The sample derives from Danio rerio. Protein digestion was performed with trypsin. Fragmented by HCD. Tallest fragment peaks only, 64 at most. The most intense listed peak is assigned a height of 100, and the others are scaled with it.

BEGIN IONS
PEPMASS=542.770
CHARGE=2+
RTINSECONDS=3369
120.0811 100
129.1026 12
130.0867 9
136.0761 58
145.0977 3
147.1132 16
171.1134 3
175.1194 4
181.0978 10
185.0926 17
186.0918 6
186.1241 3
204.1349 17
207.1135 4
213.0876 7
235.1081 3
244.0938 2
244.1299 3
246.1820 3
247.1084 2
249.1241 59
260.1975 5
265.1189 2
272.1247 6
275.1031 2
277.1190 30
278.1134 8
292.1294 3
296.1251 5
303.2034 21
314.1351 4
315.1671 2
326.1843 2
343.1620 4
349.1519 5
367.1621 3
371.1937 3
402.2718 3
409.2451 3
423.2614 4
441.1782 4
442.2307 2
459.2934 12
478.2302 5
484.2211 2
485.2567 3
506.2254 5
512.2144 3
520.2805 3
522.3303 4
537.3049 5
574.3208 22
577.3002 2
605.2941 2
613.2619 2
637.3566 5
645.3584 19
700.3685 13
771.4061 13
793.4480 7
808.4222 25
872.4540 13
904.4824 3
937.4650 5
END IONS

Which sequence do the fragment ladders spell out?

The precursor at m/z 542.770 with charge 2+ has a neutral mass of 1083.525 Da.

y series, reading in from the C-terminus, initial value water plus a proton (19.018):
y1 147.1132: +128.0954 = K
y2 260.1975: +113.0843 = L/I
y3 423.2614: +163.0639 = Y
y4 537.3049: +114.0435 = N
y5 700.3685: +163.0636 = Y
y6 771.4061: +71.0376 = A
y7 872.4540: +101.0479 = T
From the end of the y ladder to the whole peptide (MH+): 212.08 = maybe D + P; order not shown

b series, N-terminal end first, starting from the mass of a proton (1.007):
b2 213.0876: +212.0803 = maybe D + P; order not shown
b3 314.1351: +101.0475 = T

Result: [gap 212.0803]TAYNYLK, incomplete where a mass is shown. L stands for leucine or isoleucine, which have the same mass.

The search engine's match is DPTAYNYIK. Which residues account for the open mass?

212.0803 = DP (calculated 212.080)
Peptide mass: 1083.524 Da (calculated).

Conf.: firm
Matched peaks: {"y1 +K": 147.1132, "y2 +I": 260.1975, "y3 +Y": 423.2614, "y4 +N": 537.3049, "y5 +Y": 700.3685, "y6 +A": 771.4061, "y7 +T": 872.4540, "y8++ +P": 485.2567, "b2 +DP": 213.0876, "b3 +T": 314.1351, "y1-H2O": 129.1026, "y1-NH3": 130.0867, "y4-NH3": 520.2805, "b3-H2O": 296.1251, "b4-H2O": 367.1621, "a2": 185.0926, "internal AYN": 349.1519, "internal YNY": 441.1782, "internal AYNY": 512.2144, "immonium Y": 136.0761}